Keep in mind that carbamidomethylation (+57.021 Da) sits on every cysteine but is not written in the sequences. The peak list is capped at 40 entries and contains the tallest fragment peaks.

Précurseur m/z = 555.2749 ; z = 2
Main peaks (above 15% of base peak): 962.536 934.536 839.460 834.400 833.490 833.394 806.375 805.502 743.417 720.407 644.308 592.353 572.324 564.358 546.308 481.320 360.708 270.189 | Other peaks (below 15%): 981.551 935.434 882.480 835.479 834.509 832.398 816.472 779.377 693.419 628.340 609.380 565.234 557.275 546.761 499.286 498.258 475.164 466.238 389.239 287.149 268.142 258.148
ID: FRPQDYQR (0.90)
Modifications: none | Chemical formula: C49H72N16O14 | Error: -5.5 ppm | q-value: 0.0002 | Source protein: Thiamine-triphosphatase (THTPA, Q9BU02) | Protein positions: 201-208 | Species: Homo sapiens | Neutral mass: 1108.535 Da
Peak assignments: b2-NH3 287.15, y3 466.24, precursor-NH3²⁺ 546.76, b5 644.31, y6 806.38, b7 935.43

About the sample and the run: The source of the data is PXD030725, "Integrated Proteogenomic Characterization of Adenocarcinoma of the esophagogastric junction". The sample analysed here came from Homo sapiens. The sample: material: esophagogastric junction tissue. Protease used: trypsin. What were the spectra measured on? autoflex.